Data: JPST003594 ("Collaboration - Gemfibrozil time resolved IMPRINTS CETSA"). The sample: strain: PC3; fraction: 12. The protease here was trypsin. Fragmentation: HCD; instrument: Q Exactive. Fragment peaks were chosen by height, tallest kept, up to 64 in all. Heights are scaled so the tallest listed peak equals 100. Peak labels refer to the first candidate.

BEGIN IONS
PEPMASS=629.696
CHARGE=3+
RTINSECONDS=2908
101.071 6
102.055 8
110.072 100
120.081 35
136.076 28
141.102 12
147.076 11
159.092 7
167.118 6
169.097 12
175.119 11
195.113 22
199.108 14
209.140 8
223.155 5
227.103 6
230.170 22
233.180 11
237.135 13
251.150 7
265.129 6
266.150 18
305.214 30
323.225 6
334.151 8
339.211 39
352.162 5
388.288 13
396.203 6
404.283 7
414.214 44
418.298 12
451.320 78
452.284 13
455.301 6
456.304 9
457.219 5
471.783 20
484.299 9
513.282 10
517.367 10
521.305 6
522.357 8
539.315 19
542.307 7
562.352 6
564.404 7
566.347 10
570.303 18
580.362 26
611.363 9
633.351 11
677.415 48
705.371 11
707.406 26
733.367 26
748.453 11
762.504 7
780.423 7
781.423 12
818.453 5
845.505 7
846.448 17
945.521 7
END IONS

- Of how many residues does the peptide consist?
  14 amino acid residues.

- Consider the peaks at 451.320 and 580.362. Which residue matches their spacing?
  The residue mass of glutamate (E) is 129.043, which matches the gap of 129.042.

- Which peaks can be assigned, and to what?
  451.32 -> y1, 580.36 -> y2, 677.42 -> y3, 339.21 -> y3^2+, 748.45 -> y4, 845.51 -> y5, 471.78 -> y6^2+, 414.21 -> b3, 513.28 -> b4, 570.30 -> b5, 733.37 -> b6, 846.45 -> b7, 945.52 -> b8, 562.35 -> y2-H2O, 396.20 -> b3-H2O, 542.31 -> a5, 705.37 -> a6, 818.45 -> a7, 141.10 -> int PA-CO, 167.12 -> int PP-CO, 169.10 -> int PA, 195.11 -> int PP, 199.11 -> int PE-CO, 209.14 -> int HV-CO, 223.16 -> int LH-CO, 227.10 -> int PE, 237.14 -> int HV, 251.15 -> int LH, 266.15 -> int PPA, 457.22 -> int HVGY, 102.06 -> immonium E, 110.07 -> immonium H, 136.08 -> immonium Y, 305.21 -> intact tag

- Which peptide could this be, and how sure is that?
  YLHVGYIVPPAPEK(tmtpro)
Conf.: confident

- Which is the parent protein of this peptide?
  Sorting nexin-2 (SNX2, O60749), residues 198 to 211.